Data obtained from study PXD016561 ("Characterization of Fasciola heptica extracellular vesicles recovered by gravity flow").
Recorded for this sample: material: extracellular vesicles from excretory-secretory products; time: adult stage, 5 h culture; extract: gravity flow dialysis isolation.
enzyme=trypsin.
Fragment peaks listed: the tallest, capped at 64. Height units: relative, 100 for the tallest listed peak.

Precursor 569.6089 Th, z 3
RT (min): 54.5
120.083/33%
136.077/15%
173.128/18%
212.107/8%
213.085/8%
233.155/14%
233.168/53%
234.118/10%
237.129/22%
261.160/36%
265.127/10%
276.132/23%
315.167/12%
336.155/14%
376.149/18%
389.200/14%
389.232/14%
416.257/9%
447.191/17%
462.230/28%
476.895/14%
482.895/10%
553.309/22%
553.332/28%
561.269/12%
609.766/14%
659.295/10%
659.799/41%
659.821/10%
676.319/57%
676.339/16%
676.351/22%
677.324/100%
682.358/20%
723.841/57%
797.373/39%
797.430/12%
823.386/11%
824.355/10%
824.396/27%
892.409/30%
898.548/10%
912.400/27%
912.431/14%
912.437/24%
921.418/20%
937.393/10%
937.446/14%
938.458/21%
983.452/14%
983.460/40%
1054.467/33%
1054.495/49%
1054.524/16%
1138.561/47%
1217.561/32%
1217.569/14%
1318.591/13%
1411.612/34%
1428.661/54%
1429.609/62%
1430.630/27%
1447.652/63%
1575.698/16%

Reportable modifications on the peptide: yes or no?
None to report.

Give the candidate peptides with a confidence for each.
1. LFQTYAADDEHQLR (near certain)

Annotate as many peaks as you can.
120.083 immonium F | 136.077 immonium Y | 233.168 a_2 | 261.160 b_2 | 336.155 internal-TYA | 416.257 y_3 | 482.895 y_12+++ | 659.799 y_11++ | 682.358 y_5 | 723.841 y_12++ | 797.373 y_13++ | 892.409 b_8-H2O | 912.431 y_7 | 983.452 y_8 | 1054.495 y_9 | 1217.561 y_10 | 1318.591 y_11 | 1428.661 y_12-H2O | 1429.609 y_12-NH3 | 1575.698 y_13-H2O